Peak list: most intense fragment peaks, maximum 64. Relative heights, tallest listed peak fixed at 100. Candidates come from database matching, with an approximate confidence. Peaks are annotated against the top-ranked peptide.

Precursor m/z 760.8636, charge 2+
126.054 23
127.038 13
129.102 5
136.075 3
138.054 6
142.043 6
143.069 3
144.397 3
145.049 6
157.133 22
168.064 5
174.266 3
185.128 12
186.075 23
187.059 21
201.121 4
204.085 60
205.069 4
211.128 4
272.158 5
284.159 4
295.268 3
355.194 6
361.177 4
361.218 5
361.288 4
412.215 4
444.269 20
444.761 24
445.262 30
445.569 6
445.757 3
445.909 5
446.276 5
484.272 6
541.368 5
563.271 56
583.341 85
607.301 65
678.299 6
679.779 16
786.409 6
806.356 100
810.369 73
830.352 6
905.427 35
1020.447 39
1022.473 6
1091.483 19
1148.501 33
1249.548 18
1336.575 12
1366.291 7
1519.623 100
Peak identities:
* 361.218 = y(3) +VRS
* 678.299 = y(6) +SDD
* 806.356 = y(8) +GA
* 905.427 = y(9) +V
* 1020.447 = y(10) +D
* 1091.483 = y(11) +A
* 1148.501 = y(12) +G
* 1249.548 = y(13) +T
* 1336.575 = y(14) +S
* 185.128 = b(2) +AL
* 272.158 = b(3) +S
* 355.194 = b(4)-H2O
* 412.215 = b(5)-H2O
* 157.133 = a(2)
Potential peptides:
#1 ALSTGADVGASDDVRS [firm, 98%]
Mods: none
Molecular formula: C60H101N19O27
Calculated mass: 1519.7114 Da
Precursor mass error: +0.8 ppm
Share of listed intensity explained: 30%
Backbone bonds with an ion: 9 of 15

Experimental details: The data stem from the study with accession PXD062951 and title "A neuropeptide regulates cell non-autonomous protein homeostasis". In terms of species, the sample is from Caenorhabditis elegans. The study asks how activating the endoplasmic reticulum unfolded protein response in glia signals to peripheral tissues in C. elegans, and which neuropeptides are involved. Endogenous neuropeptides were profiled in day 2 adult worms from different strains, with ten replicates per strain, alongside genetic screens that pointed to FLP-17. Keep in mind that nobody digested this sample with a protease before measuring it. Source instrument: Q Exactive.